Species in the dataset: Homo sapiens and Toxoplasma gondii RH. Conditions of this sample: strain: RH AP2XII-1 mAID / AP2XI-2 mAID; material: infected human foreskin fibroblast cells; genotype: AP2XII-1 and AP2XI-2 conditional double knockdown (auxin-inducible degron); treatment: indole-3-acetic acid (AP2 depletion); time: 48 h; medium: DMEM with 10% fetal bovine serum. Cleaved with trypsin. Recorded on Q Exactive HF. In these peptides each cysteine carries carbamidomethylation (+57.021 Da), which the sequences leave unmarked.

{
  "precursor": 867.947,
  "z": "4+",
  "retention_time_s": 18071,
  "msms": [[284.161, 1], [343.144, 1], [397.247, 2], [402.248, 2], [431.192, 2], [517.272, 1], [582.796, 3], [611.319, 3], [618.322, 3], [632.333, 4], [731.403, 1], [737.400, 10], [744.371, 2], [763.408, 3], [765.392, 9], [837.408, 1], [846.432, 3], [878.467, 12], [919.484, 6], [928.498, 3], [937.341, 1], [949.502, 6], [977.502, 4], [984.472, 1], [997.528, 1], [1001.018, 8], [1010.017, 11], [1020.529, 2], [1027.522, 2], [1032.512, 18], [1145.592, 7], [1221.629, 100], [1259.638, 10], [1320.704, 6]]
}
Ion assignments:
- y4, 402.248
- y5 +D, 517.272
- y6 +T, 618.322
- y7 +F, 765.392
- y8 +I, 878.467
- y9 +A, 949.502
- y10 +A, 1020.529
- y23++, 1221.629
- b9, 1027.522
- b10++ +H, 582.796
- b11++ +V, 632.333
- b13++ +PL, 737.400
- b17++, 928.498
- b18++ +Y, 1010.017
- b17-H2O++, 919.484
- b18-H2O++, 1001.018
- int PAFD, 431.192
Call: RTM[Oxidation]DVPPTIHVPLPPTSYPAFDAAIFTDIGGR (90%)
Theoretical neutral mass: 3467.7548 Da; Explained intensity: 73%; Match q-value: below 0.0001; Source protein: Serine-threonine phosophatase 2C (BN1205_023920, A0A0F7UXX2); Protein positions: 9-40; Protein's organism: Toxoplasma gondii; Residues the ladder does not order: R1-I9, P12-L13, P14-S17, P19-D22, I29-R32